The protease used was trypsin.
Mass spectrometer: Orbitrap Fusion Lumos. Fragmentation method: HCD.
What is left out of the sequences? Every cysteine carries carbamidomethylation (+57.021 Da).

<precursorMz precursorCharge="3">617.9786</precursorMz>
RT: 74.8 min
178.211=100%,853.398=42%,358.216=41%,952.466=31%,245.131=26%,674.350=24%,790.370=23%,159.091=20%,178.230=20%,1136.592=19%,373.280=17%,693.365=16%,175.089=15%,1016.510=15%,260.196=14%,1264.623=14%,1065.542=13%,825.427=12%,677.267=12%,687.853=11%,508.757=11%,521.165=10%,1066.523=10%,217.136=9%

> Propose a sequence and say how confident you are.
AMGSLQQALVCFEK[GG]R
Probability: 99%

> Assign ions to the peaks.
a2 at 175.089; y10-H2O²⁺ at 687.853; y4 at 693.365; y13²⁺ at 825.427; y5 at 853.398; y6 at 952.466; y7 at 1065.542; y8 at 1136.592; y9 at 1264.623

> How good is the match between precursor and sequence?
The calculated m/z equals 617.9783; accordingly, the error equals +0.5 ppm.